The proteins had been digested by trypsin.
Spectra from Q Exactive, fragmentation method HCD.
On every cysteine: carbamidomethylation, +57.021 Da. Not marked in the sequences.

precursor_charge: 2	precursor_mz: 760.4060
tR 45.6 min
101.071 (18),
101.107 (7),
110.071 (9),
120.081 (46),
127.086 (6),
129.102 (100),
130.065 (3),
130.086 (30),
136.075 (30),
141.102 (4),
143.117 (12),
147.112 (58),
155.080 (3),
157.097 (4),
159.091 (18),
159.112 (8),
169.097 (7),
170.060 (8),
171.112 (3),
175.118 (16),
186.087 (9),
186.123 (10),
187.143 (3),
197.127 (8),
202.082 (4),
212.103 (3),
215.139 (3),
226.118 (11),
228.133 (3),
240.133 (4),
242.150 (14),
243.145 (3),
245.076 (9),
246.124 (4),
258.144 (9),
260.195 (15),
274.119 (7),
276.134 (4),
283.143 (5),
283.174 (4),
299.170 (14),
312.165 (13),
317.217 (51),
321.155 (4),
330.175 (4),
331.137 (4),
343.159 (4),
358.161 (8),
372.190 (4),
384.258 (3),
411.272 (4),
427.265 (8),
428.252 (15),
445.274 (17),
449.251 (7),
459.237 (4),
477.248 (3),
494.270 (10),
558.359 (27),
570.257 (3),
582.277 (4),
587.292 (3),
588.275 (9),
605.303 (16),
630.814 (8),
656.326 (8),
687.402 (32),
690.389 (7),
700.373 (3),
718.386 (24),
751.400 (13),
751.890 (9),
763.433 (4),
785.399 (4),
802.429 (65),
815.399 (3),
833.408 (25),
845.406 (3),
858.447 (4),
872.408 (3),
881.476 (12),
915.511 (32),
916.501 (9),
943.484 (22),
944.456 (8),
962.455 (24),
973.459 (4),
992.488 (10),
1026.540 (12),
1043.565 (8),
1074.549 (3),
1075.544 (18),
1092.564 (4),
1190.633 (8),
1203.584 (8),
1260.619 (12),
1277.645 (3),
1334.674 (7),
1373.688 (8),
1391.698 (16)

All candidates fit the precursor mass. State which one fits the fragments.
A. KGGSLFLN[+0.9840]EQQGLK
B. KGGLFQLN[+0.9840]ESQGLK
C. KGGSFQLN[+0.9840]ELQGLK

Option: C; peptide: KGGSFQLN[+0.9840]ELQGLK. Tally of matched b and y ions: 15 for A, 13 for B and 25 for C.

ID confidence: almost certain, 99%
Peaks accounted for: imm(Q) = 101.071 | a1+ = 101.107 | imm(F) = 120.081 | y1-H2O+ = 129.102 | y1-NH3+ = 130.086 | int. GL-CO = 143.117 | y1+ = 147.112 | b2-NH3+ = 169.097 | int. GL = 171.112 | int. QG = 186.087 | b2+ = 186.123 | int. GGS = 202.082 | b3-NH3+ = 226.118 | int. QL = 242.150 | b3+ = 243.145 | int. N[+0.9840]E = 245.076 | y2+ = 260.195 | int. FQ = 276.134 | int. LQG = 299.170 | b4-H2O+ = 312.165 | y3+ = 317.217 | b4+ = 330.175 | int. LN[+0.9840]E = 358.161 | y4-H2O+ = 427.265 | y4-NH3+ = 428.252 | y4+ = 445.274 | y8-H2O++ = 449.251 | b5-H2O+ = 459.237 | b5+ = 477.248 | y5+ = 558.359 | b6-H2O+ = 587.292 | b6-NH3+ = 588.275 | b6+ = 605.303 | b12++ = 630.814 | y6+ = 687.402 | a7+ = 690.389 | b7-H2O+ = 700.373 | b7+ = 718.386 | parent-H2O++ = 751.400 | parent-NH3++ = 751.890 | y7-NH3+ = 785.399 | y7+ = 802.429 | b8-H2O+ = 815.399 | b8+ = 833.408 | y8+ = 915.511 | b9-H2O+ = 944.456 | b9+ = 962.455 | y9-NH3+ = 1026.540 | y9+ = 1043.565 | b10+ = 1075.544 | y10+ = 1190.633 | b11+ = 1203.584 | b12+ = 1260.619 | y12+ = 1334.674 | b13+ = 1373.688 | y13+ = 1391.698